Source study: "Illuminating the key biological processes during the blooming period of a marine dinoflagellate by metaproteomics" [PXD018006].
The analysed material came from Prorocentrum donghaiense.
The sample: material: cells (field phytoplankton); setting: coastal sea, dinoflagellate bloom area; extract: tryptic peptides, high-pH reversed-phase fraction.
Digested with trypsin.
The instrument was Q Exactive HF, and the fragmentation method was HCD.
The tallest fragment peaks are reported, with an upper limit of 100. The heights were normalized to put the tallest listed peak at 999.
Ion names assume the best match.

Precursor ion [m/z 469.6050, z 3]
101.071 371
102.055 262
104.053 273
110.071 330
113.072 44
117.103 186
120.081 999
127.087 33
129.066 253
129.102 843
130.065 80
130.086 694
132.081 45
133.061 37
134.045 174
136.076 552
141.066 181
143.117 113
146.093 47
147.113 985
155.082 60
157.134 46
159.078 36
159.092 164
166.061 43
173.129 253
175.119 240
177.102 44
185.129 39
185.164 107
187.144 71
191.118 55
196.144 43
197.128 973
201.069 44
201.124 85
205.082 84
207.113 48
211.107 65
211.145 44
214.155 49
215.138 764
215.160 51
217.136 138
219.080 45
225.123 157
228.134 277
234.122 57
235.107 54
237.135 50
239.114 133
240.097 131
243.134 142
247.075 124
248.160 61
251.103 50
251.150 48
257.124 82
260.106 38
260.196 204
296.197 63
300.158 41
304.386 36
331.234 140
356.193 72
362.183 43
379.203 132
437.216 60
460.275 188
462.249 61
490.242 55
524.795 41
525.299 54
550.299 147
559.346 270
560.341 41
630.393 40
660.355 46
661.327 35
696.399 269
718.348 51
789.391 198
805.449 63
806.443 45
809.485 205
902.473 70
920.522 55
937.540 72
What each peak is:
| m/z | ion |
|---|---|
| 147.113 | y1 |
| 260.196 | y2 |
| 331.234 | y3 |
| 460.275 | y4 |
| 559.346 | y5 |
| 696.399 | y6 |
| 809.485 | y7 |
| 937.540 | y8 |
| 243.134 | b2 |
| 129.102 | y1-H2O |
| 130.086 | y1-NH3 |
| 920.522 | y8-NH3 |
| 524.795 | y9-NH3(2+) |
| 225.123 | b2-H2O |
| 102.055 | a1 |
| 215.138 | a2 |
| 356.193 | int VQQ |
| 437.216 | int HVEA |
| 101.071 | imm(Q) |
| 110.071 | imm(H) |
| 525.299 | y9-NH3(2+) iso1 |
Possible peptides:
  ELVQQIHVEALK | 0.99
Mods: none
Chemical formula: C63H107N17O19
Mass error: +0.2 ppm
Matched intensity: 43%
Bonds covered: 9 of 11
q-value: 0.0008
Residues whose order the peaks leave open: E1-L2, V3-Q4